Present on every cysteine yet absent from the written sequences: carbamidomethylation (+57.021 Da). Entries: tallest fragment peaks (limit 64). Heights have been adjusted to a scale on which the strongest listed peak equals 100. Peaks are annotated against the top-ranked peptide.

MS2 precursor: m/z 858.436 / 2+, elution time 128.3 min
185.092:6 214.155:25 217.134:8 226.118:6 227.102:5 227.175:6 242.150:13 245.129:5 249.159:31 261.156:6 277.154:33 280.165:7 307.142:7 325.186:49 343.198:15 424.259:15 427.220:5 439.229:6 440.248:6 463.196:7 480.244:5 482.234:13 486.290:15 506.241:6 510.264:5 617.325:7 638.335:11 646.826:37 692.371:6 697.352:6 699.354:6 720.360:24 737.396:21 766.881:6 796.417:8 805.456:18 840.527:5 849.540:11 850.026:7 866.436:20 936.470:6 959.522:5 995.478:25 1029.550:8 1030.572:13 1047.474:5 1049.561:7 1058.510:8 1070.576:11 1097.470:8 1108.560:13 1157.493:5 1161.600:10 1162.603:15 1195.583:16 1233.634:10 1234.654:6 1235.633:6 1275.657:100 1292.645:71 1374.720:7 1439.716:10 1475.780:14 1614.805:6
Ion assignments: {"439.229": "y3", "510.264": "y4", "737.396": "y7", "866.436": "y8", "995.478": "y9", "1108.560": "y10", "1195.583": "y11", "1292.645": "y12", "646.826": "y12^2", "1439.716": "y13", "720.360": "y13^2", "277.154": "b2", "249.159": "a2", "242.150": "internal GLA", "343.198": "internal GLAT", "427.220": "internal PSLE"}
Best candidate: YLFPSLEEGGLATYR [near certain, 99%]
Molecular formula: C80H118N18O24 | Calculated mass: 1714.8566 Da | Share of listed intensity explained: 39% | Backbone bonds with an ion: 9 of 14 | From protein: Ribonuclease 3 (DROSHA, Q9NRR4) | Taxon: Homo sapiens | Residues whose order the peaks leave open: Y1-L2, G9-L11, T13-R15

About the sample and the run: Taxon: Homo sapiens. Conditions of this sample: run type: fraction series; material: cell lysate tryptic digest; method: 2D SCX-RP UHPLC-MS/MS, long gradients; fraction: SCX 20 mM salt step. Fragmentation | HCD.